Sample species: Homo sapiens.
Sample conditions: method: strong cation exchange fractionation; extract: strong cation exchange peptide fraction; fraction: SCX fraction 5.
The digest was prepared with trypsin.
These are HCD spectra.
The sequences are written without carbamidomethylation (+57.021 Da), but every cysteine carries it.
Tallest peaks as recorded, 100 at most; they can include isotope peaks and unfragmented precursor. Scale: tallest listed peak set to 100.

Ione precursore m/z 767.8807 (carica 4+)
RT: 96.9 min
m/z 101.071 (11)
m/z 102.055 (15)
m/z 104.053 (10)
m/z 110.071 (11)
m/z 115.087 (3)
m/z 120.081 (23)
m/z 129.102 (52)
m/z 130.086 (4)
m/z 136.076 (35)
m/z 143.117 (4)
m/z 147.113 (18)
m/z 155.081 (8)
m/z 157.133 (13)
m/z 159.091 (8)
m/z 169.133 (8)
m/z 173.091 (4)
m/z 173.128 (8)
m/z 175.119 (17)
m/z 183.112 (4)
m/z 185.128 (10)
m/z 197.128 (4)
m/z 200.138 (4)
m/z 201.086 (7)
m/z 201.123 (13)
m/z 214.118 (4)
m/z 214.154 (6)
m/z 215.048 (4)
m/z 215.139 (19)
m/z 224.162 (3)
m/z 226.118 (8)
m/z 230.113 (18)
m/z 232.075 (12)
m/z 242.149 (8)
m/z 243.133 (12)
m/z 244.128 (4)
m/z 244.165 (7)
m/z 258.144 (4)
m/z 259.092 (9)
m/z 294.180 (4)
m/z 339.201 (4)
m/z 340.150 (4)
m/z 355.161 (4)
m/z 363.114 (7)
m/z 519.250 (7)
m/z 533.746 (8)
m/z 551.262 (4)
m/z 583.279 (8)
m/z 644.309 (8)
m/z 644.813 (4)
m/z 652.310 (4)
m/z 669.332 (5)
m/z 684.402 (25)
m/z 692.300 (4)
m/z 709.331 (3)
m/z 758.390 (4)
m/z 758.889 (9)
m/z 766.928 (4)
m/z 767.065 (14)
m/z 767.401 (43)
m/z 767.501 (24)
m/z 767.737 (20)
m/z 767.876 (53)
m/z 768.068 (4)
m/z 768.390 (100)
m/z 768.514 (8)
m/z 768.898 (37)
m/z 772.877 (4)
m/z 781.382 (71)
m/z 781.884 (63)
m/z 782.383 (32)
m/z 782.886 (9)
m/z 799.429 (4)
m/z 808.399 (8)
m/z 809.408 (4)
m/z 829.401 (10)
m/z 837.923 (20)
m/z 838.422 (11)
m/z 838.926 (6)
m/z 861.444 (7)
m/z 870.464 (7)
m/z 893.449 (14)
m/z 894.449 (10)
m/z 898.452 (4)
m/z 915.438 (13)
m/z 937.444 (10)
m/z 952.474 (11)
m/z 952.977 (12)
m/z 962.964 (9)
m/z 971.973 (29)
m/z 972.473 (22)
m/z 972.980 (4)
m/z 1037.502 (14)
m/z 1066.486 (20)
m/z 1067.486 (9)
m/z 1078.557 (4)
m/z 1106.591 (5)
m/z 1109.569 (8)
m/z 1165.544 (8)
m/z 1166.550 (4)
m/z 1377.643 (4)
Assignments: 101.071 is imm Q | 102.055 is imm E | 104.053 is imm M | 110.071 is imm H | 136.076 is imm Y | 175.119 is y1+ | 258.144 is internal-TGV | 339.201 is internal-QIP | 355.161 is internal-PQE | 533.746 is b9++ | 551.262 is b4+ | 583.279 is b10++ | 652.310 is b5+ | 684.402 is y6+ | 692.300 is b6-NH3+ | 709.331 is b6+ | 767.876 is prec++++ | 781.382 is y14++ | 781.884 is y14++ iso1 | 782.383 is y14++ iso2 | 782.886 is y14++ iso3 | 799.429 is y7+ | 808.399 is b7+ | 809.408 is b7+ iso1 | 837.923 is y15++ | 838.422 is y15++ iso1 | 838.926 is y15++ iso2 | 870.464 is y8+ | 937.444 is b8+ | 952.474 is y17++ | 952.977 is y17++ iso1 | 1066.486 is b9+ | 1067.486 is b9+ iso1 | 1078.557 is y10+ | 1165.544 is b10+ | 1166.550 is b10+ iso1 | 1377.643 is b12-NH3+
Call: KYQMTGVEEVTQIPQEEHAAN(deam)GPELLR - secure
Chemical formula: C132H210N36O46S
Monoisotopic mass: 3067.4921 Da
Precursor mass error: +0.5 ppm
Taxon: Homo sapiens
Order not fixed by the main ion series: K1-M4, T11-Q12, P14-E17, H18-A19, G22-L26